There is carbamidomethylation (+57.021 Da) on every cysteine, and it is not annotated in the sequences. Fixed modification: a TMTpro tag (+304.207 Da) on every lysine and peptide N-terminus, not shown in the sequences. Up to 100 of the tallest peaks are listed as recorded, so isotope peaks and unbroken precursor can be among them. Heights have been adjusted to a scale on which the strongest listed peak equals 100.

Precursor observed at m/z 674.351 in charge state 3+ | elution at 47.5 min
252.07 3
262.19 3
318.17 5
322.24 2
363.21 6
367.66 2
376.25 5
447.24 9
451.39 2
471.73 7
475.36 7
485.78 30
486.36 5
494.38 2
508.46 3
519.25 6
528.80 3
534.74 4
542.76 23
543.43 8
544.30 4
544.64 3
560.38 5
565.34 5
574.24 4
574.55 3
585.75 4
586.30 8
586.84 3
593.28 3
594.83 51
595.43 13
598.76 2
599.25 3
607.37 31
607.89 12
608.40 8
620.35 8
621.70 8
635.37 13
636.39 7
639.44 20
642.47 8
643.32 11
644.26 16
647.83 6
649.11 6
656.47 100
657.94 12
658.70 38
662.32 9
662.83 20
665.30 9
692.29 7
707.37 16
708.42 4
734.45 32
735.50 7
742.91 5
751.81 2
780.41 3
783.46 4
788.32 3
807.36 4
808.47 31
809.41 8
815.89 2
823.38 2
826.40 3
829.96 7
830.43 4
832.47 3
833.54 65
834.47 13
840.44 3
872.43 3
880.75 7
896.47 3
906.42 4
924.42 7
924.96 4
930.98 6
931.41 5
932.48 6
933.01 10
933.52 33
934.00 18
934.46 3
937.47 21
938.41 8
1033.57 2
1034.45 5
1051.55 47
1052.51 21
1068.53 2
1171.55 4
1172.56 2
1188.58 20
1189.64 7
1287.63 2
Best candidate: AVCVVHNETSTGVTSR (0.99)
Elemental formula: C77[13C]7H142N24[15N]2O29S | Bond coverage: 14 of 15 | From protein: Tritium exchange subunit (KY5_0746c, A0A291Q2R8) | Position in protein: 137-152 | Protein's organism: Streptomyces formicae | Measured neutral mass: 2020.031 Da
Identified fragments:
262.19  y_2
363.21  y_3
376.25  b_1
475.36  b_2
485.78  b_6 2+
519.25  y_5
542.76  b_7 2+
594.83  y_11 2+
607.37  a_3 or b_8 2+
620.35  y_6
635.37  b_3
636.39  b_3 M+1
644.26  y_12 2+
657.94  b_9 2+
707.37  y_7
708.42  y_7 M+1
734.45  b_4
735.50  b_4 M+1
780.41  b_12 2+
808.47  y_8
809.41  y_8 M+1
823.38  y_15 2+
829.96  b_13 2+
833.54  b_5
834.47  b_5 M+1
937.47  y_9
938.41  y_9 M+1
1051.55  y_10
1052.51  y_10 M+1
1188.58  y_11
1189.64  y_11 M+1
1287.63  y_12

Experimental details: The sample was prepared from Streptomyces formicae. Sample conditions: material: whole-cell biomass; medium: SFM agar; time: 5 days growth. The digestion used trypsin. Measured on Orbitrap Eclipse (CID). Fragment masses are of low resolution, good to about 0.5 m/z.